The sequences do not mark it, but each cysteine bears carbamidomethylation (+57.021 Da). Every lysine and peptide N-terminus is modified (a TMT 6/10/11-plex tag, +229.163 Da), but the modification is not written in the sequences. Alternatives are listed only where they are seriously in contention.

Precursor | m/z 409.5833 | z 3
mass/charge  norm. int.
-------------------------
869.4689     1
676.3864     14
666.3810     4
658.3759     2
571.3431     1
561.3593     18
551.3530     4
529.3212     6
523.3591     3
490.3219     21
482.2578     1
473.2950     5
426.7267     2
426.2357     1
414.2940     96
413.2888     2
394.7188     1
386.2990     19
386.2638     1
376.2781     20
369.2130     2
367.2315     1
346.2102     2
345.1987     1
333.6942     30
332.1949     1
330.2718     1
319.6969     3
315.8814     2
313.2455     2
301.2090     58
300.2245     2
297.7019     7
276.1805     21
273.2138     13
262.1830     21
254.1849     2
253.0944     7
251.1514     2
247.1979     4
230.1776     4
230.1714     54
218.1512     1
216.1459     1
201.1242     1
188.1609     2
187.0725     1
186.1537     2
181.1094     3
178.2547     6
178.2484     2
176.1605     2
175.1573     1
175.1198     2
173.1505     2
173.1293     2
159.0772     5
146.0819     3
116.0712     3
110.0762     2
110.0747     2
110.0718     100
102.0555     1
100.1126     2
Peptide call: ALHDANK
Assignment confidence: very high, 99%
Modified residues: only the fixed ones; Calculated monoisotopic mass: 1225.7185 Da; Explained intensity: 82%; Cleavages seen: 6 of 6; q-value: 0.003; Protein: Chromosomal replication initiator protein DnaA (dnaA, B8FXW6); Protein's organism: Desulfitobacterium hafniense; Observed mass: 1225.728 Da; Peptide ends: one end was not made by the enzyme
What each peak is: 110.0718 immonium H, 159.0772 int DA-CO, 187.0725 int DA, 230.1714 intact tag, 251.1514 int LH, 253.0944 int HD, 273.2138 a1, 276.1805 b3 2+, 301.2090 b1, 333.6942 b4 2+, 369.2130 b5 2+, 376.2781 y1, 386.2990 a2, 414.2940 b2, 426.2357 b6 2+, 473.2950 y2-NH3, 490.3219 y2, 523.3591 a3, 551.3530 b3, 561.3593 y3, 658.3759 y4-H2O, 666.3810 b4, 676.3864 y4

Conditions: The sample was obtained from Desulfitobacterium hafniense DCB-2. The sample: strain: DCB-2; material: cells; extract: OFF-Gel peptide fraction; fraction: 09. Digestion: trypsin. The peptide ions were fragmented by HCD; the mass spectrometer was Orbitrap Fusion Lumos.